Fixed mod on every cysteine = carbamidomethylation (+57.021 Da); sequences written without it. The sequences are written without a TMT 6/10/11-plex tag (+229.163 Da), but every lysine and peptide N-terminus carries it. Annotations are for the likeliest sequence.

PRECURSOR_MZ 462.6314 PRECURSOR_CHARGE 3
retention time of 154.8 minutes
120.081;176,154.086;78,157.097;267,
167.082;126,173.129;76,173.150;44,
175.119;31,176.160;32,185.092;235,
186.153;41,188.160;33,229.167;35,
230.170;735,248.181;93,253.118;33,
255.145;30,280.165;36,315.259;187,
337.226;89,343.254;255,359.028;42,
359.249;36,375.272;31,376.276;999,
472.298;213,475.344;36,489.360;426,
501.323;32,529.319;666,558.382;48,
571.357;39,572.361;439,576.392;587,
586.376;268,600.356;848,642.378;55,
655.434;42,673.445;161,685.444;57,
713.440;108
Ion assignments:
mz,ion
376.276,y1
489.360,y2
576.392,y3
673.445,y4
337.226,y4(2+)
343.254,b1
472.298,b2
529.319,b3
600.356,b4
713.440,b5
359.249,y1-17
558.382,y3-18
655.434,y4-18
315.259,a1
501.323,a3
572.361,a4
685.444,a5
157.097,int. PS-28
167.082,int. PS-18
185.092,int. PS
230.170,intact tag
Call: IEGALPSIK (99%)
PTMs: only the fixed ones
Precursor mass error: +2.0 ppm
Intensity explained: 84%
Bond coverage: 8 of 8
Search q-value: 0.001
Precursor neutral mass: 1384.872 Da
Order not fixed by the main ion series: none

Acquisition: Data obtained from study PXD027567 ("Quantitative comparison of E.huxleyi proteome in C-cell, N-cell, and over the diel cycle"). The sample under study is from Emiliania huxleyi. The proteins were cleaved with trypsin. The mass spectrometer used was Q Exactive HF, with HCD as the fragmentation method.